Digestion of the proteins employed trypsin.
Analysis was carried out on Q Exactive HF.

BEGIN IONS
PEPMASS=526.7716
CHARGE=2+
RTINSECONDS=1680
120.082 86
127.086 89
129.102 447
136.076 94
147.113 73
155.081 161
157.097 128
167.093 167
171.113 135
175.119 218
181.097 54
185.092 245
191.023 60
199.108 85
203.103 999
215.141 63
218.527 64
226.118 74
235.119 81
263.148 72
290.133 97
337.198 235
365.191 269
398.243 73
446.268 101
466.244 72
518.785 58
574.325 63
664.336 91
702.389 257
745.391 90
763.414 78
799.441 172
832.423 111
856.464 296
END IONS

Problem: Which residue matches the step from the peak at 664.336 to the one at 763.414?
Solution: The peaks are 99.078 apart, matching valine (V) with residue mass 99.068.

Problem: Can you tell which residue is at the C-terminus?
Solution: S (serine).

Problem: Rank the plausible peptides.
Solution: GIGHPTTVSPS (99%)

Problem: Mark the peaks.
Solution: b2 (171.113) | y2-H2O (185.092) | y2 (203.103) | y3 (290.133) | a4 (337.198) | b4 (365.191) | b7 (664.336) | b8-H2O (745.391) | b8 (763.414) | b9-H2O (832.423)

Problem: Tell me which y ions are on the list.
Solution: y2 and y3.

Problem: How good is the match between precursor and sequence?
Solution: The error is -1.1 ppm relative to the theoretical m/z of 526.7722.

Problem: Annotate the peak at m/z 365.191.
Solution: mz=365.191; ion=b4; description=the first 4 residues (GIGH), charge 1+

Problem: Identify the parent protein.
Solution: Curved DNA-binding protein (Aud_001641, A0A8E0QIA6, Aspergillus udagawae), residues 73 to 83 (not unique: other genes encoding it, 3).